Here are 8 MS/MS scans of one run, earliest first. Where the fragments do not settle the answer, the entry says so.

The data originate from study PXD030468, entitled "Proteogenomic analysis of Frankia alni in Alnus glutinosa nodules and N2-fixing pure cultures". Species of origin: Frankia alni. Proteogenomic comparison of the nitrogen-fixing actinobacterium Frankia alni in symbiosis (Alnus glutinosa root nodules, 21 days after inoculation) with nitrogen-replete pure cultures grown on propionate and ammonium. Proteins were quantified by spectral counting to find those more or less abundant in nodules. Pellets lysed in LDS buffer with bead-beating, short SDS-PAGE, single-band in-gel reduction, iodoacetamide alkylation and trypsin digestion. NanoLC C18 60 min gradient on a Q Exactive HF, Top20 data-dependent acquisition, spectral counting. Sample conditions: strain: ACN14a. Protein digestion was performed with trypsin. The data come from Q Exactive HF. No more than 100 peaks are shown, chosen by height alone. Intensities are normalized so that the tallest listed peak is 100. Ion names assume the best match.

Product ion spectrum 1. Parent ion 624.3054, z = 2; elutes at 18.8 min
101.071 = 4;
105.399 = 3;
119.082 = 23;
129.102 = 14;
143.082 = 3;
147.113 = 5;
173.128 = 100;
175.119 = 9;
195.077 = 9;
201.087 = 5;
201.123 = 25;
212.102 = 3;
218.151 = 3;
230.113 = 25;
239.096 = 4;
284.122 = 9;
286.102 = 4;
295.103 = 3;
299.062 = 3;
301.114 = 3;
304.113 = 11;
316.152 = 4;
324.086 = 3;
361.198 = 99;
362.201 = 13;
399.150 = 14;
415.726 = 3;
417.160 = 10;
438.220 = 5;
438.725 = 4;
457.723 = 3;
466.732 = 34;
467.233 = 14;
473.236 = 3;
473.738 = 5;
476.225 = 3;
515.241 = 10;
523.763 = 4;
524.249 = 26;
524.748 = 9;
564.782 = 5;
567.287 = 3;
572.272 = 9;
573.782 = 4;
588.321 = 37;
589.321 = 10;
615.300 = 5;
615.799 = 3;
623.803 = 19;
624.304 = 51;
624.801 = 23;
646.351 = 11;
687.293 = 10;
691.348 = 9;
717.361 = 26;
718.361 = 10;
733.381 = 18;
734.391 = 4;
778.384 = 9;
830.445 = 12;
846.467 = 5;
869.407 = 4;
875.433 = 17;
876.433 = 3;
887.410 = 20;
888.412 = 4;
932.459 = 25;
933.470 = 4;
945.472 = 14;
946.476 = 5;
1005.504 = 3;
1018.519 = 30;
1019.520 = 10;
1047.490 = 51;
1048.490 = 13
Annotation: none made
Suggested sequence: no peptide assigned
Measured neutral mass: 1246.596 Da

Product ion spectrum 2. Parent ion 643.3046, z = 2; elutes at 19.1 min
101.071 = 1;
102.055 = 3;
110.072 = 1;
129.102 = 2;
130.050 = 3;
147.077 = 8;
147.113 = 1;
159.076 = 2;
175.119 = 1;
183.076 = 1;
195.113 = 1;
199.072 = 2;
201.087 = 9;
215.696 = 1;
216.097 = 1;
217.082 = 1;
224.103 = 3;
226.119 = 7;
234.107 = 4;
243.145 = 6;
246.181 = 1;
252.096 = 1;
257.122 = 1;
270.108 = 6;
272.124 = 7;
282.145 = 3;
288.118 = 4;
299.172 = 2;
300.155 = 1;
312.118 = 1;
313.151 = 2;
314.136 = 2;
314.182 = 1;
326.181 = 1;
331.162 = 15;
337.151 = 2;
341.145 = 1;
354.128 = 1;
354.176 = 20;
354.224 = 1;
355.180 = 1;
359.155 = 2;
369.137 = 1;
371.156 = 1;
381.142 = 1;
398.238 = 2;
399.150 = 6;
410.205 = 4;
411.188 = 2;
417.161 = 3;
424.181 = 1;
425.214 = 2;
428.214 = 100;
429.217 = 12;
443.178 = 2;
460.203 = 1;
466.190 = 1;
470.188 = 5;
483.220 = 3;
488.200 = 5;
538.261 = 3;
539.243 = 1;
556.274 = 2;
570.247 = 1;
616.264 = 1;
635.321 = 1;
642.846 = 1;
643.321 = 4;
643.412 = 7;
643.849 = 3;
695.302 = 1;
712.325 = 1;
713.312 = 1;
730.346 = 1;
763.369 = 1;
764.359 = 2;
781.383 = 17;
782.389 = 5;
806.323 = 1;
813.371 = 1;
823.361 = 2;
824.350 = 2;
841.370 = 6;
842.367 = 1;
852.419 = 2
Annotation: none made
Suggested sequence: unknown
Measured neutral mass: 1284.595 Da

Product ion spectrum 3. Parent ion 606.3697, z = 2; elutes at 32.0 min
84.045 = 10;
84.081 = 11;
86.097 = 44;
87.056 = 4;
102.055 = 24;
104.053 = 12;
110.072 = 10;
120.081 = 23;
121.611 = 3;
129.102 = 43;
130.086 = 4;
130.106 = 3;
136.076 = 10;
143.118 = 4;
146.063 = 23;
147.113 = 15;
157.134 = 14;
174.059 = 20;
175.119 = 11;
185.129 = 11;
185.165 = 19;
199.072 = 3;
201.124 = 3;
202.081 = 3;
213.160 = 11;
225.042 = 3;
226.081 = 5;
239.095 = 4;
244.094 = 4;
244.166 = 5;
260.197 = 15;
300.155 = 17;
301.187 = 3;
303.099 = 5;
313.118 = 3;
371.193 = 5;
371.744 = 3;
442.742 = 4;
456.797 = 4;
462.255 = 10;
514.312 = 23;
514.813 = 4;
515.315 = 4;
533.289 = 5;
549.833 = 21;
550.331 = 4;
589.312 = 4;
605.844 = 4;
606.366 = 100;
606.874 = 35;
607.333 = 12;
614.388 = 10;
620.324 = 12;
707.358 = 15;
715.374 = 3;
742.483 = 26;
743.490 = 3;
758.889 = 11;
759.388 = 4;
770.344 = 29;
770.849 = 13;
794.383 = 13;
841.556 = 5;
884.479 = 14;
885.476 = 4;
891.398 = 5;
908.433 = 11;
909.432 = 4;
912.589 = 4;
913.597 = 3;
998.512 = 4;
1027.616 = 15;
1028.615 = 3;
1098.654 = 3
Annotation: 147.11 y1, 244.17 y2, 301.19 y3, 614.39 y6, 742.48 y7, 371.74 y7++, 841.56 y8, 912.59 y9, 456.80 y9++, 1027.62 y10, 514.31 y10++, 1098.65 y11, 549.83 y11++, 185.13 b2, 300.16 b3, 371.19 b4, 129.10 y1-H2O, 130.09 y1-NH3, 157.13 a2, 84.08 immonium K-NH3, 86.10 immonium L/I, 130.11 y1-H2O isotope, 514.81 y10++ isotope, 515.32 y10++ 2nd isotope, 550.33 y11++ isotope, 743.49 y7 isotope, 913.60 y9 isotope, 1028.62 y10 isotope
Suggested sequence: LADAVKVTLGPK (prob. 98%)
Backbone bonds with an ion: 9 of 11 | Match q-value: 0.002 | Measured neutral mass: 1210.725 Da

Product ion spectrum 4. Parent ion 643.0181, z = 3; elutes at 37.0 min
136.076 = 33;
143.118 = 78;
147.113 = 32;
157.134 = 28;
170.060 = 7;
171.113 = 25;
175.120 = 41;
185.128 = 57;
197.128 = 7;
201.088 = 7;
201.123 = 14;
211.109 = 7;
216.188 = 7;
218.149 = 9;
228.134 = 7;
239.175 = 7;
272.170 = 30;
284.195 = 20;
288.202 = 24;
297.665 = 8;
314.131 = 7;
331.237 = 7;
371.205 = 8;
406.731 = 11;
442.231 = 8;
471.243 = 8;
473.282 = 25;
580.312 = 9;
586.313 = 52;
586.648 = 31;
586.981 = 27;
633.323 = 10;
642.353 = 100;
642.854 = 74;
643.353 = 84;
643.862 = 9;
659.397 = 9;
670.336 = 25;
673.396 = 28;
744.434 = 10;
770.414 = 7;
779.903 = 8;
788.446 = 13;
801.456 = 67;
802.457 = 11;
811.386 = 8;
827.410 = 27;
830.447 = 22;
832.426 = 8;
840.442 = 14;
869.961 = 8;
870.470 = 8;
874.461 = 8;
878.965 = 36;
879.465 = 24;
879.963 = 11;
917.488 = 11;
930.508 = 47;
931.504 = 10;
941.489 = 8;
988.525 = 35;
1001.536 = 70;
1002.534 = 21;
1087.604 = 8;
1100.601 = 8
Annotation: none made
Suggested sequence: none found
Measured neutral mass: 1926.032 Da
Seems to contain ions of: ALVAEGATVVAGAR, 2+, precursor 642.87. Ions: 175.12 y1, 185.13 b2, 284.20 b3, 473.28 y5, 673.40 y7, 744.43 y8, 801.46 y9, 1001.54 y11, 1100.60 y12

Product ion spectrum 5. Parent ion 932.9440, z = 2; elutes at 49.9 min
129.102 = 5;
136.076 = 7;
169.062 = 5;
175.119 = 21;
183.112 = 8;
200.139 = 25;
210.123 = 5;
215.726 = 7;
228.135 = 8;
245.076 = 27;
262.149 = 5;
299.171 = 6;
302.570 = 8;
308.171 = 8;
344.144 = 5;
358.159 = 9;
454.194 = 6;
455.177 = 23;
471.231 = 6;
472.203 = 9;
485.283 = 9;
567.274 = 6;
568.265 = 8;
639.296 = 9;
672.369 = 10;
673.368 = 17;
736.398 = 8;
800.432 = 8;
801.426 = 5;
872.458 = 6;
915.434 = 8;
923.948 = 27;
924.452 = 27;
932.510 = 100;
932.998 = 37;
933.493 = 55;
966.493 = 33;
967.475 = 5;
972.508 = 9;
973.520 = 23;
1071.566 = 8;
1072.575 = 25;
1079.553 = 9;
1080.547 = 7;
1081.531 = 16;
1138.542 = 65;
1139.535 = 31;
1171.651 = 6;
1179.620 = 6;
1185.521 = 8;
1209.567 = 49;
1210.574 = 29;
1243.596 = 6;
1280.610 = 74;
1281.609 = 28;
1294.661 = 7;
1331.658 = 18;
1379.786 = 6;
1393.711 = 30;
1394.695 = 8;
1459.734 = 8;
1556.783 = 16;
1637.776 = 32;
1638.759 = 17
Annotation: 175.12 y1, 736.40 y6, 966.49 y8, 1081.53 y9, 1138.54 y10, 1209.57 y11, 1280.61 y12, 1393.71 y13, 1637.78 y15, 228.14 b2, 472.20 b4, 210.12 b2-H2O, 454.19 b4-H2O, 455.18 b4-NH3, 567.27 b5-H2O, 568.27 b5-NH3, 639.30 b6-NH3, 200.14 a2, 923.95 parent-H2O++, 245.08 int. DE, 344.14 int. VDE, 358.16 int. DEL, 136.08 immonium Y, 924.45 parent-H2O++ isotope, 1210.57 y11 isotope, 1281.61 y12 isotope
Suggested sequence: QVDELAAGDTEVAEYVR (prob. 90%)
Backbone bonds with an ion: 9 of 16 | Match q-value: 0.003 | Measured neutral mass: 1863.873 Da

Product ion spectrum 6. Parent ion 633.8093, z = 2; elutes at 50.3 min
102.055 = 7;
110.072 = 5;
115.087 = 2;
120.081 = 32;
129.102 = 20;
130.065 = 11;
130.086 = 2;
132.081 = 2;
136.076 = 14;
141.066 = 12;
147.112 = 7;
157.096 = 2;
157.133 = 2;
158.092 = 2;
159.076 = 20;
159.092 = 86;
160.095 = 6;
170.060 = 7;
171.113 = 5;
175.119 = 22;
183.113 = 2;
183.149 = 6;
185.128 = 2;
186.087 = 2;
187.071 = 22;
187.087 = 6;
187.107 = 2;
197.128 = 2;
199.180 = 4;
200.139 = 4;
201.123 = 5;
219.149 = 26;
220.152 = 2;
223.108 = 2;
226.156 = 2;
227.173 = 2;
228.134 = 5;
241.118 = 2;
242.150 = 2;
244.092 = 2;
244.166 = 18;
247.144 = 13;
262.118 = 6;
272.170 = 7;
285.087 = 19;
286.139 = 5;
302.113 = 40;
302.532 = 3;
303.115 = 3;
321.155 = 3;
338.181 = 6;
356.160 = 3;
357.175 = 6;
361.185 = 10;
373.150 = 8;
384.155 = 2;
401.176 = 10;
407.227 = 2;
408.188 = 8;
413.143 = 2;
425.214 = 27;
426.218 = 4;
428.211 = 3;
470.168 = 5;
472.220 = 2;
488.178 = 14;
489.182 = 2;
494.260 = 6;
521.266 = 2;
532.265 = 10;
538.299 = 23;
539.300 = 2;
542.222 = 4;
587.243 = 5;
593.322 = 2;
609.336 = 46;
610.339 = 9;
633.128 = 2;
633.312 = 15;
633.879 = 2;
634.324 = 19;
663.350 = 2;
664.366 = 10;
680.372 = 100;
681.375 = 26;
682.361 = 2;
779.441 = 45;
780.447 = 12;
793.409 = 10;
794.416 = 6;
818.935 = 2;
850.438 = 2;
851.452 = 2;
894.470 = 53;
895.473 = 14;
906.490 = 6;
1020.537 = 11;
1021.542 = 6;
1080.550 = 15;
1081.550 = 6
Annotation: none made
Suggested sequence: unknown
Measured neutral mass: 1265.604 Da

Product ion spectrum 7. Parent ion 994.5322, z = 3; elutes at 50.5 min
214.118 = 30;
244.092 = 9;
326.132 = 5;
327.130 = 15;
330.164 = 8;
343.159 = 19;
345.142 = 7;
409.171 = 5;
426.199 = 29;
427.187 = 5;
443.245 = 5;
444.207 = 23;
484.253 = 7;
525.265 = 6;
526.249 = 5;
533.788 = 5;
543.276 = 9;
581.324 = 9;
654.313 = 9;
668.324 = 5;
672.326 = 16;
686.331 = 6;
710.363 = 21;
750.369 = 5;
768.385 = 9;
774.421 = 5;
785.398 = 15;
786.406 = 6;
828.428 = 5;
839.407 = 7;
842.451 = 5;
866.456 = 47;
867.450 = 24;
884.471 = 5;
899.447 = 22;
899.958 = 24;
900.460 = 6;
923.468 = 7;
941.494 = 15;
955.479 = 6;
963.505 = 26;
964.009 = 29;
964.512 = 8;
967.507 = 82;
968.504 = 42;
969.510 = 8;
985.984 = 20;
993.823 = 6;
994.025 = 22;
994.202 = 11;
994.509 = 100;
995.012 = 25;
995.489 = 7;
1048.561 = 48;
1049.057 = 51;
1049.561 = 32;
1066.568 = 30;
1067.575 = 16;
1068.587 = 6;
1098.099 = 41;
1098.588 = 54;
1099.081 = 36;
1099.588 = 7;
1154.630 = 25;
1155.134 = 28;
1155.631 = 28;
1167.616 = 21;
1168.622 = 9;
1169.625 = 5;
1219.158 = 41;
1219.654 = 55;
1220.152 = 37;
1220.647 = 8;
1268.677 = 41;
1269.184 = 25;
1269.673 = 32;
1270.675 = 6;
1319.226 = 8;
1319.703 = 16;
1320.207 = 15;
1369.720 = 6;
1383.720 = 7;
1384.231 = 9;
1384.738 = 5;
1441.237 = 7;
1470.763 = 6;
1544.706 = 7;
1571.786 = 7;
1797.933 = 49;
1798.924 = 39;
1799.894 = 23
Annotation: none made
Suggested sequence: not identified
Measured neutral mass: 2980.575 Da
Seems to contain ions of: VNETVEIVGIKPETTTTTVTGVEMFRK, 3+, precursor 993.86. Ions: 214.12 b2, 343.16 b3, 444.21 b4, 543.28 b5, 581.32 y4, 710.36 y5, 785.40 b7, 866.46 y7, 884.47 b8, 941.49 b9, 967.51 y8, 1066.57 y9, 1167.62 y10, 1369.72 y12, 1470.76 y13

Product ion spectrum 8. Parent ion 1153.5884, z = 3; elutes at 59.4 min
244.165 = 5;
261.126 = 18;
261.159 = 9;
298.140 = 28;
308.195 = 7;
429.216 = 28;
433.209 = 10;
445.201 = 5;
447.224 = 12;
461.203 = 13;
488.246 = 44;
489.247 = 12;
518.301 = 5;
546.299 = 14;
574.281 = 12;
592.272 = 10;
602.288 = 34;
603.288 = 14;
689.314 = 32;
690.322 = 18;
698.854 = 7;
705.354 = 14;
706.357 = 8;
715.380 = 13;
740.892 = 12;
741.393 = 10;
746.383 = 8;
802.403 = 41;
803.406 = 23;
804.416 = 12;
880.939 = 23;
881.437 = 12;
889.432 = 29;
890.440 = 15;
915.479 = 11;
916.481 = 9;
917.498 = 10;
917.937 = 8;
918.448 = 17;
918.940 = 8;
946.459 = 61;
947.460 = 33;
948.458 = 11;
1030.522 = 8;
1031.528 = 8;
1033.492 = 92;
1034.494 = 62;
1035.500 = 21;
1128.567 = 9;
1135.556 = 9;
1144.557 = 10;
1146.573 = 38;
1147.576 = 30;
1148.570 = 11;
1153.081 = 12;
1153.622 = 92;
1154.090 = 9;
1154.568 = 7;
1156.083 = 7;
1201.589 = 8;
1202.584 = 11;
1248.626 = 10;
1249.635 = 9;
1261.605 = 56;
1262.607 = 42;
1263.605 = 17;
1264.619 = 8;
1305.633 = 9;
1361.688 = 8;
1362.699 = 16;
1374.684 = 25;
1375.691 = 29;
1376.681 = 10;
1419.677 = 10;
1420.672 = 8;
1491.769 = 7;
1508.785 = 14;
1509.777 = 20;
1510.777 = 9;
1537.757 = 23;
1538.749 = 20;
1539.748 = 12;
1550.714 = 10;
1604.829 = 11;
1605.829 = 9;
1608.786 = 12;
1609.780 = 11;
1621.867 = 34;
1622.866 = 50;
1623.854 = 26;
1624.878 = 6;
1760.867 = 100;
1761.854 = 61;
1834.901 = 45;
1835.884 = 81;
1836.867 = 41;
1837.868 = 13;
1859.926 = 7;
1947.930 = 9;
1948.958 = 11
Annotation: none made
Suggested sequence: no reliable match
Measured neutral mass: 3457.743 Da